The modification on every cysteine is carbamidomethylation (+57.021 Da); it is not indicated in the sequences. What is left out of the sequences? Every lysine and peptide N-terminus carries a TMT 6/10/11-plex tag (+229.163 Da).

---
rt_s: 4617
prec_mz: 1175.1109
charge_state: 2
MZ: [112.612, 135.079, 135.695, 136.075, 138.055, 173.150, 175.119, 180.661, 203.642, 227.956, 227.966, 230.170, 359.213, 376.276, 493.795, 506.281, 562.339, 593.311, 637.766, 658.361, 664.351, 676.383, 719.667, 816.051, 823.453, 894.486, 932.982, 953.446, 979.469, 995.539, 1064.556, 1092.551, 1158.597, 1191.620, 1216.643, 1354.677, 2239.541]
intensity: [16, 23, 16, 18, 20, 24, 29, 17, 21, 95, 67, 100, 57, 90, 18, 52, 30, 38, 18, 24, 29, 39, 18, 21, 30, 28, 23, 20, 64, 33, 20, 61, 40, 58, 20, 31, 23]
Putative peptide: EFSANSNLVYTAFNGEK (confidence 0.99)
Mods: only the fixed ones
Explained intensity: 61%
Bond coverage: 13 of 16
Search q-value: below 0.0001
Protein's organism: Drosophila melanogaster
Assigned peaks: 376.276 [y1], 562.339 [y3], 676.383 [y4], 823.453 [y5], 894.486 [y6], 995.539 [y7], 1158.597 [y8], 359.213 [b1], 506.281 [b2], 593.311 [b3], 664.351 [b4], 979.469 [b7], 1092.551 [b8], 1191.620 [b9], 1354.677 [b10], 1064.556 [a8], 136.075 [imm. Y], 230.170 [intact tag]

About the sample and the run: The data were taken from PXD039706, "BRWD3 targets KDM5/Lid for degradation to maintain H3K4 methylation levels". The sample is from Drosophila melanogaster. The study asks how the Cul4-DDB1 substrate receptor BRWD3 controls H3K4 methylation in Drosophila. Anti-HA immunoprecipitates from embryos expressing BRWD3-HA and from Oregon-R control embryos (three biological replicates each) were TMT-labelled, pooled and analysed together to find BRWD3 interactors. Sample details: material: embryos; time: 18-24 h after egg laying; extract: anti-HA immunoprecipitation; mixed conditions: BRWD3-HA IP and Oregon-R control IP, 3 replicates each. Protein cleavage by trypsin. The measurements used Orbitrap Fusion as the mass spectrometer and HCD for fragmentation.